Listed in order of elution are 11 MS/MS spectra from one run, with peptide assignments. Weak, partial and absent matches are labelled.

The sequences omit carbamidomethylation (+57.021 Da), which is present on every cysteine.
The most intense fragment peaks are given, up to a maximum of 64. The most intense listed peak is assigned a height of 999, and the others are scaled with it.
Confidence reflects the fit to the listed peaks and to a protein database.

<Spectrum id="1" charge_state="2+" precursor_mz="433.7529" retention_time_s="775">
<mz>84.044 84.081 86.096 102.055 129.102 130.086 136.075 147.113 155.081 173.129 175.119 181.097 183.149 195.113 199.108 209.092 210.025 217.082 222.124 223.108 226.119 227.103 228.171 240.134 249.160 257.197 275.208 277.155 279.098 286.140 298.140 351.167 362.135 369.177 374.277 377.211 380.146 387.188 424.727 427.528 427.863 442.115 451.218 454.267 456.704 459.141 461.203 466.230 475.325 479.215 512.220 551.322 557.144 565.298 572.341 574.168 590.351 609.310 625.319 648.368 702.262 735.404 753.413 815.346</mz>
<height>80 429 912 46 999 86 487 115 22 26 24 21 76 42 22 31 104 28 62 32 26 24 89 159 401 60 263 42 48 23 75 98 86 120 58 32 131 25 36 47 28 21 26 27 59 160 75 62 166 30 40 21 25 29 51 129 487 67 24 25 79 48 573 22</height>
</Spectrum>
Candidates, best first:
  IYDTVKK (99%)
Matched intensity: 72% | From protein: Uroporphyrinogen decarboxylase (KIW84_053866, A0A9D4WWA2) | Location: 344-350 | Order not shown by the fragments: none
What each peak is:
  147.113 y1+
  275.208 y2+
  374.277 y3+
  475.325 y4+
  590.351 y5+
  753.413 y6+
  377.211 y6++
  277.155 b2+
  129.102 y1-H2O+
  130.086 y1-NH3+
  257.197 y2-H2O+
  572.341 y5-H2O+
  735.404 y6-H2O+
  249.160 a2+
  217.082 internal DT
  228.171 internal VK
  279.098 internal YD
  362.135 internal YDT-H2O
  380.146 internal YDT
  479.215 internal YDTV
  84.081 immonium K-NH3
  86.096 immonium L/I
  136.075 immonium Y

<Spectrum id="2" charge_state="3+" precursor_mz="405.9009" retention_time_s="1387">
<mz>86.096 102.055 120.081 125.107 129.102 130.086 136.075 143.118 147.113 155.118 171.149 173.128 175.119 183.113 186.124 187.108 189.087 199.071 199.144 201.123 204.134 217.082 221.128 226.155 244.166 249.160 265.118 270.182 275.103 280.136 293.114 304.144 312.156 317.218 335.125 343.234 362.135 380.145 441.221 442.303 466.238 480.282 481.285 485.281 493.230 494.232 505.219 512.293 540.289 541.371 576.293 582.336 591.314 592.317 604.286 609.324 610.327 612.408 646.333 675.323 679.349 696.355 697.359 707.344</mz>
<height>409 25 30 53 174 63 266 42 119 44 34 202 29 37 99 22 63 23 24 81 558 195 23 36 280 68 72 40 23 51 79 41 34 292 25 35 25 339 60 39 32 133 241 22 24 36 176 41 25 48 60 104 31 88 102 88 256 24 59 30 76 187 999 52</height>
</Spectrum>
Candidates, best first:
  RM(+15.99)SNVAVVVPK (90%)
Matched intensity: 19% | From protein: Uncharacterized protein (KIW84_043268, A0A9D5AUG2) | Location: 399-409 | Order not shown by the fragments: R1-M2, S3-N4
What each peak is:
  147.113 y1+
  244.166 y2+
  343.234 y3+
  442.303 y4+
  541.371 y5+
  612.408 y6+
  304.144 b2+
  505.219 b4+
  604.286 b5+
  675.323 b6+
  129.102 y1-H2O+
  130.086 y1-NH3+
  226.155 y2-H2O+
  441.221 b4-CH4SO+
  540.289 b5-CH4SO+
  576.293 a5+

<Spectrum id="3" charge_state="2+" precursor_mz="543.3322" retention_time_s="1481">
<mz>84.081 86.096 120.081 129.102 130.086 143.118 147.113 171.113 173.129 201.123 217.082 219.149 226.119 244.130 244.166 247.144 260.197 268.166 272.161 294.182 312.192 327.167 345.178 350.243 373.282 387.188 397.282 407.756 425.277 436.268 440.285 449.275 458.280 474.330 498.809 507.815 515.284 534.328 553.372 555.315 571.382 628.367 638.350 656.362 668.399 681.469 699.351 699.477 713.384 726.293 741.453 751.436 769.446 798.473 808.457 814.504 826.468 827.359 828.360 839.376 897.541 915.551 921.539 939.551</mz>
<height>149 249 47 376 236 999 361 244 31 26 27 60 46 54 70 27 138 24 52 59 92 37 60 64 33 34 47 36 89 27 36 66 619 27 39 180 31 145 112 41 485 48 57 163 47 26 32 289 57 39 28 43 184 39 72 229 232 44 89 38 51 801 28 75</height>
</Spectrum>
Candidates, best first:
  AVTDKPTLIK (99%)
Matched intensity: 86% | From protein: transketolase (KIW84_066448, A0A9D4WI64) | Location: 307-316 | Order not shown by the fragments: none
What each peak is:
  147.113 y1+
  260.197 y2+
  373.282 y3+
  474.330 y4+
  571.382 y5+
  699.477 y6+
  350.243 y6++
  814.504 y7+
  407.756 y7++
  915.551 y8+
  458.280 y8++
  507.815 y9++
  171.113 b2+
  272.161 b3+
  387.188 b4+
  515.284 b5+
  713.384 b7+
  826.468 b8+
  939.551 b9+
  129.102 y1-H2O+
  130.086 y1-NH3+
  553.372 y5-H2O+
  681.469 y6-H2O+
  897.541 y8-H2O+
  449.275 y8-H2O++
  498.809 y9-H2O++
  808.457 b8-H2O+
  921.539 b9-H2O+
  143.118 a2+
  244.166 a3+
  798.473 a8+
  534.328 parent-H2O++
  173.129 internal VT-CO
  201.123 internal VT
  217.082 internal TD
  244.130 internal DK
  294.182 internal PTL-H2O
  312.192 internal PTL
  327.167 internal TDK-H2O
  345.178 internal TDK
  425.277 internal PTLI
  440.285 internal KPTL
  84.081 immonium K-NH3
  86.096 immonium L/I

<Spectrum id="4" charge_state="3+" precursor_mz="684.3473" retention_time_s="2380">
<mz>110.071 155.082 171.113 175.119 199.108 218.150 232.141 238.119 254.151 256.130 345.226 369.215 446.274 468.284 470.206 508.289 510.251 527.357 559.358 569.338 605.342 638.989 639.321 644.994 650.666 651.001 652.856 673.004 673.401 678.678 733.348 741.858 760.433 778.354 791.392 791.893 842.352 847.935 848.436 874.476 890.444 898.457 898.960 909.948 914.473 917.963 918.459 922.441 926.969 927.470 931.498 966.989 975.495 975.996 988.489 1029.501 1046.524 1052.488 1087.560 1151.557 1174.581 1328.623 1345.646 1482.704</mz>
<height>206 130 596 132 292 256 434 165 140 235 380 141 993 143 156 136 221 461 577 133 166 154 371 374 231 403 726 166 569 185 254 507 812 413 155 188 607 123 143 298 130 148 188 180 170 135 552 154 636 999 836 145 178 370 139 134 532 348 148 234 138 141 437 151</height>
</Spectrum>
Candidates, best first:
  TPGTIVHGNQDGNSNLTIGR (70%)
  TPGTLVHGNQDGNSNLTIGR (30%)
What each peak is, taking the likeliest candidate:
  175.119 y1+
  232.141 y2+
  345.226 y3+
  446.274 y4+
  559.358 y5+
  673.401 y6+
  760.433 y7+
  874.476 y8+
  931.498 y9+
  1046.524 y10+
  1174.581 y11+
  1345.646 y13+
  1482.704 y14+
  741.858 y14++
  791.392 y15++
  847.935 y16++
  898.457 y17++
  926.969 y18++
  975.495 y19++
  650.666 y19+++
  199.108 b2+
  256.130 b3+
  914.473 y9-NH3+
  1029.501 y10-NH3+
  1328.623 y13-NH3+
  733.348 y14-NH3++
  917.963 y18-H2O++
  918.459 y18-NH3++
  966.989 y19-NH3++
  238.119 b3-H2O+
  988.489 b10-NH3+
  171.113 a2+
  678.678 parent-NH3+++
  155.082 internal PG
  369.215 internal PGTI
  468.284 internal PGTIV
  605.342 internal PGTIVH
  110.071 immonium H
  651.001 y19+++ isotope
  791.893 y15++ isotope
  848.436 y16++ isotope
  898.960 y17++ isotope
  927.470 y18++ isotope
  975.996 y19++ isotope
Another precursor seems to contribute: RPYYM(+15.99)DPLVAK/2 at m/z 684.85, with y2+ 218.150, y5+ 527.357, b6+ 842.352, b8+ 1052.488, b9+ 1151.557

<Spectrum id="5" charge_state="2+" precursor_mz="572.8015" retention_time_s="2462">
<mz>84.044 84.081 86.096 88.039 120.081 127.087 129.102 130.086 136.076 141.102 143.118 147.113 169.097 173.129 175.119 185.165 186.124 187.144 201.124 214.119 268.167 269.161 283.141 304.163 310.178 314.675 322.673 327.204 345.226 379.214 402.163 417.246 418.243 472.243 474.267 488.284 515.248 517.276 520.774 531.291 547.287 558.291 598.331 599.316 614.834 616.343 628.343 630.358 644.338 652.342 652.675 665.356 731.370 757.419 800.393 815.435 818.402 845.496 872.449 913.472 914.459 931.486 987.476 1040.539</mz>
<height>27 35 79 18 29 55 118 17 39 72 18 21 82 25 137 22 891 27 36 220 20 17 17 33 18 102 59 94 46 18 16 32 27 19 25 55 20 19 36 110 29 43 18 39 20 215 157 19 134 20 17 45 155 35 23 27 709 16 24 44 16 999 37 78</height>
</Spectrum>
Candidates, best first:
  NVLSDQALER (99%)
Matched intensity: 69% | From protein: Uncharacterized protein (KIW84_033081, A0A9D4XV02) | Location: 592-601 | Order not shown by the fragments: N1-V2
What each peak is:
  175.119 y1+
  304.163 y2+
  417.246 y3+
  488.284 y4+
  616.343 y5+
  731.370 y6+
  818.402 y7+
  931.486 y8+
  214.119 b2+
  327.204 b3+
  598.331 y5-H2O+
  599.316 y5-NH3+
  800.393 y7-H2O+
  913.472 y8-H2O+
  914.459 y8-NH3+
  310.178 b3-NH3+
  186.124 a2+
  173.129 internal LS-CO
  201.124 internal LS
  402.163 internal SDQA
  84.044 immonium E-H2O
  86.096 immonium L/I
  88.039 immonium D

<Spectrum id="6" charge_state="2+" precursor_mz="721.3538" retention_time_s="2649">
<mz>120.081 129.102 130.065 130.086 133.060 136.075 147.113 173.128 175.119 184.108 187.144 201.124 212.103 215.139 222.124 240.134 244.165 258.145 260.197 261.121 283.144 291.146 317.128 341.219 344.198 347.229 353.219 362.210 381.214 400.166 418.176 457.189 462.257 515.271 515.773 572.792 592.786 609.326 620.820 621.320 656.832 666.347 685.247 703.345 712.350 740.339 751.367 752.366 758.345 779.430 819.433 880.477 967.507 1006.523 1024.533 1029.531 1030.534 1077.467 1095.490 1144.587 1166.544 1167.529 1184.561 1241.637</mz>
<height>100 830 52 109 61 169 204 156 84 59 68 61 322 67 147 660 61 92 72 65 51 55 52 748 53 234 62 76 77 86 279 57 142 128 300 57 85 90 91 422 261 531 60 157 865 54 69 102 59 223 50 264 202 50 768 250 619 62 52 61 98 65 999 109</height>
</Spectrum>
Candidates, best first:
  EKCGSTLGFDSLK (99%)
Matched intensity: 63% | From protein: Uncharacterized protein (KIW84_057316, A0A9D5ANP0) | Location: 341-353 | Order not shown by the fragments: none
What each peak is:
  147.113 y1+
  260.197 y2+
  347.229 y3+
  462.257 y4+
  609.326 y5+
  666.347 y6+
  779.430 y7+
  880.477 y8+
  967.507 y9+
  1024.533 y10+
  1184.561 y11+
  592.786 y11++
  656.832 y12++
  258.145 b2+
  418.176 b3+
  129.102 y1-H2O+
  130.086 y1-NH3+
  381.214 y7-H2O++
  1006.523 y10-H2O+
  1166.544 y11-H2O+
  1167.529 y11-NH3+
  240.134 b2-H2O+
  400.166 b3-H2O+
  457.189 b4-H2O+
  758.345 b7-H2O+
  1077.467 b10-H2O+
  712.350 parent-H2O++
  173.128 internal SL-CO
  187.144 internal TL-CO
  201.124 internal SL
  215.139 internal TL
  120.081 immonium F

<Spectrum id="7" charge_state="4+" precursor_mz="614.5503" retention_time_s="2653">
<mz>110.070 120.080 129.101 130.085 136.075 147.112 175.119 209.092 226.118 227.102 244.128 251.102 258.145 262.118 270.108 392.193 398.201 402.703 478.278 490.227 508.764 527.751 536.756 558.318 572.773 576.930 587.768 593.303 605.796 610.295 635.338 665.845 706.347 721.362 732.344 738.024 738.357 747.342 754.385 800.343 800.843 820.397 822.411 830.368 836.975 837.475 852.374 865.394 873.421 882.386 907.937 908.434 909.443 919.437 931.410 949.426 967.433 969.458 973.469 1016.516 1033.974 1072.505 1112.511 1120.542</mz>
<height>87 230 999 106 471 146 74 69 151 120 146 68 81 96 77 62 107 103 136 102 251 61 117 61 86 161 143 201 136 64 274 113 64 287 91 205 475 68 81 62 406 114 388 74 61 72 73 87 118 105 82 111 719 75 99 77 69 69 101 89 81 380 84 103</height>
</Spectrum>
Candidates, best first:
  KDPGDKPEEEPLFSNHPYVEK (90%)
Matched intensity: 44% | From protein: Protein PLASTID TRANSCRIPTIONALLY ACTIVE 10 (KIW84_054056, A0A9D5AHM6) | Location: 408-428 | Order not shown by the fragments: K1-D2, P3-G4, D5-K6, P7-E10, P11-L12, S14-H16, P17-E20
What each peak is:
  147.112 y1+
  635.338 y5+
  973.469 y8+
  1120.542 y9+
  665.845 y11++
  907.937 y15++
  738.024 y19+++
  244.128 b2+
  398.201 b4+
  129.101 y1-H2O+
  130.085 y1-NH3+
  258.145 y2-H2O+
  754.385 y6-H2O+
  226.118 b2-H2O+
  227.102 b2-NH3+
  490.227 b9-NH3++
  610.295 parent-NH3++++
  270.108 internal DPG
  110.070 immonium H
  120.080 immonium F
  136.075 immonium Y
  738.357 y19+++ isotope
  908.434 y15++ isotope

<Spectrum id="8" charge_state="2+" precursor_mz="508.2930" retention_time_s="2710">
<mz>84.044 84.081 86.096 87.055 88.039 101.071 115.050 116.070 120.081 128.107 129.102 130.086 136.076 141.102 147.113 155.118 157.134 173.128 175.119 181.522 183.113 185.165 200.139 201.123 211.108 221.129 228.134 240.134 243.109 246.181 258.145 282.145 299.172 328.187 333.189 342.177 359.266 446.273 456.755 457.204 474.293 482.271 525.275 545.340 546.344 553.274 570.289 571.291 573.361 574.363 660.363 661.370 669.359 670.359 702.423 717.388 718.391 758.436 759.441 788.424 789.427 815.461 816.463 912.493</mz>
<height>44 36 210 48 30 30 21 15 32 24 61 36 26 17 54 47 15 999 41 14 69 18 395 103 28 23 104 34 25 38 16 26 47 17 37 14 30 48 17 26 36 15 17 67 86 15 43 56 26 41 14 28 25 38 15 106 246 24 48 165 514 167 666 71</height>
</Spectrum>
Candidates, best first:
  SLGGQVDLVK (99%)
Matched intensity: 39% | From protein: Divinyl chlorophyllide a 8-vinyl-reductase, chloroplastic (KIW84_015046, A0A9D5H074) | Location: 298-307 | Order not shown by the fragments: S1-L2, G4-Q5
What each peak is:
  147.113 y1+
  246.181 y2+
  359.266 y3+
  474.293 y4+
  573.361 y5+
  758.436 y7+
  815.461 y8+
  201.123 b2+
  258.145 b3+
  129.102 y1-H2O+
  130.086 y1-NH3+
  183.113 b2-H2O+
  240.134 b3-H2O+
  173.128 a2+
  243.109 internal GGQ
  328.187 internal VDL
  342.177 internal GGQV
  84.044 immonium Q-NH3
  84.081 immonium K-NH3
  86.096 immonium L/I
  88.039 immonium D
  101.071 immonium Q
Another precursor seems to contribute: NLAGDVIGTR/2 at m/z 508.28, with y1+ 175.119, b2+ 228.134, b3+ 299.172, y3+ 333.189, y4+ 446.273, y5+ 545.340, b6+ 570.289, y6+ 660.363, y7+ 717.388, y8+ 788.424

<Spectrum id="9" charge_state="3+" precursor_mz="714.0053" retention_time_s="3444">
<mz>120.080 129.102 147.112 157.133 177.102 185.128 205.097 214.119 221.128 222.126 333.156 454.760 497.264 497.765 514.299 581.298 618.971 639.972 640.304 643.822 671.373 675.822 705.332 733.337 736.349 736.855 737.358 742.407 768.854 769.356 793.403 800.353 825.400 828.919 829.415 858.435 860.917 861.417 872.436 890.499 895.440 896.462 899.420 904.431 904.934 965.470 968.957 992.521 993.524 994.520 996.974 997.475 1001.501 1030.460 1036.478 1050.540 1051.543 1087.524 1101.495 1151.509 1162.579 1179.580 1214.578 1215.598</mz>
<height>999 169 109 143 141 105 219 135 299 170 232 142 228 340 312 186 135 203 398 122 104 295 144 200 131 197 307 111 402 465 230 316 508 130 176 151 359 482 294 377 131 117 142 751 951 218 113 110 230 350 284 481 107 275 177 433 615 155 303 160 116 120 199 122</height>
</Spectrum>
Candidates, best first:
  FGQSALADAKDHVFEM(+15.99)TEK (99%)
Matched intensity: 59% | From protein: Protein NLRC3 (KIW84_023345, A0A9D4YDX6) | Location: 585-603 | Order not shown by the fragments: F14-E18
What each peak is:
  147.112 y1+
  800.353 y6+
  899.420 y7+
  1036.478 y8+
  1151.509 y9+
  640.304 y10++
  675.822 y11++
  733.337 y12++
  768.854 y13++
  825.400 y14++
  860.917 y15++
  904.431 y16++
  996.974 y18++
  205.097 b2+
  333.156 b3+
  861.417 b9+
  129.102 y1-H2O+
  736.349 y6-CH4SO+
  1215.598 y10-CH4SO+
  643.822 y11-CH4SO++
  736.855 y13-CH4SO++
  793.403 y14-CH4SO++
  828.919 y15-CH4SO++
  872.436 y16-CH4SO++
  177.102 a2+
  120.080 immonium F
  737.358 y13-CH4SO++ isotope
  769.356 y13++ isotope
  829.415 y15-CH4SO++ isotope
  904.934 y16++ isotope
  997.475 y18++ isotope

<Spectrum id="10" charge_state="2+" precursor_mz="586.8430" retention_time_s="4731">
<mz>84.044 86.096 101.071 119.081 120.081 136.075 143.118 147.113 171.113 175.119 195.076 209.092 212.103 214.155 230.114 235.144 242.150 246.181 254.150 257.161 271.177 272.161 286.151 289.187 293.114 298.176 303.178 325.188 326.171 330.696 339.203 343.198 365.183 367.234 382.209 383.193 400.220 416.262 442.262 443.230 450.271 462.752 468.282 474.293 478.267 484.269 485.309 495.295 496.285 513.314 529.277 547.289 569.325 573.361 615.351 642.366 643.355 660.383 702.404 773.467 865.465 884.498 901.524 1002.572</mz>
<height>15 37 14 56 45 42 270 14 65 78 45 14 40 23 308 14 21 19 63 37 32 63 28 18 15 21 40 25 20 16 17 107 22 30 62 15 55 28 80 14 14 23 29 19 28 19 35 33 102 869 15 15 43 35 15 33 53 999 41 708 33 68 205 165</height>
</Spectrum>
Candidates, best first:
  GITQLFPIQR (99%)
Matched intensity: 64% | From protein: RNA helicase (KIW84_030752, A0A9D4XTH6) | Location: 136-145 | Order not shown by the fragments: G1-I2
What each peak is:
  175.119 y1+
  303.178 y2+
  416.262 y3+
  513.314 y4+
  330.696 y5++
  773.467 y6+
  901.524 y7+
  1002.572 y8+
  171.113 b2+
  272.161 b3+
  400.220 b4+
  286.151 y2-NH3+
  884.498 y7-NH3+
  254.150 b3-H2O+
  382.209 b4-H2O+
  383.193 b4-NH3+
  495.295 b5-H2O+
  642.366 b6-H2O+
  143.118 a2+
  212.103 internal TQ-H2O
  214.155 internal QL-CO
  230.114 internal TQ
  242.150 internal QL
  325.188 internal ITQ-H2O
  339.203 internal PIQ
  343.198 internal ITQ
  84.044 immonium Q-NH3
  86.096 immonium L/I
  101.071 immonium Q
  120.081 immonium F

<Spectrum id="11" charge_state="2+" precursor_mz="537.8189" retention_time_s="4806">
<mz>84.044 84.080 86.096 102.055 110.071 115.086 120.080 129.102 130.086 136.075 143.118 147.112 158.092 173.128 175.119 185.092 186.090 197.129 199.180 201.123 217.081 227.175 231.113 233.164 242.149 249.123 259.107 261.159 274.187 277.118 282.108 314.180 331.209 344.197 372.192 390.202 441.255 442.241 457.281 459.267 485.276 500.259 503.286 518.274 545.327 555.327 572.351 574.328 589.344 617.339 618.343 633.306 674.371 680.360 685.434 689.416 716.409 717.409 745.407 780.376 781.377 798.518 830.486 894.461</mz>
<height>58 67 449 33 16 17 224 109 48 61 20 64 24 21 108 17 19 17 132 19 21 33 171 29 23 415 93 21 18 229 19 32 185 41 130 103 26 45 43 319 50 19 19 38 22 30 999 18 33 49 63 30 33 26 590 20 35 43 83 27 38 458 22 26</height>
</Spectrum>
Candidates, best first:
  EFLILQGVR (99%)
Matched intensity: 78% | Order not shown by the fragments: E1-F2
What each peak is:
  175.119 y1+
  274.187 y2+
  331.209 y3+
  459.267 y4+
  572.351 y5+
  685.434 y6+
  798.518 y7+
  277.118 b2+
  390.202 b3+
  503.286 b4+
  158.092 y1-NH3+
  314.180 y3-NH3+
  441.255 y4-H2O+
  442.241 y4-NH3+
  555.327 y5-NH3+
  259.107 b2-H2O+
  372.192 b3-H2O+
  485.276 b4-H2O+
  102.055 a1+
  249.123 a2+
  199.180 internal LI-CO
  227.175 internal LI
  233.164 internal FL-CO
  242.149 internal LQ
  261.159 internal FL
  84.044 immonium E-H2O
  86.096 immonium L/I
  120.080 immonium F

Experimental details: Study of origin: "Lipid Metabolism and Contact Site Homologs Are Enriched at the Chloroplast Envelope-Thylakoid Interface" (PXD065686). Taxonomy: Lathyrus oleraceus. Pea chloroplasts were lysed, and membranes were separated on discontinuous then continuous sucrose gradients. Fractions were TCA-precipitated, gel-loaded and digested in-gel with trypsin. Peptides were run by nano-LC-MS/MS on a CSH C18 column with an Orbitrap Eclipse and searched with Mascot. Sample conditions: material: chloroplast membrane fraction; extract: sucrose gradient membrane fraction, in-gel tryptic digest. The sample was digested using trypsin. MS used: Orbitrap Eclipse.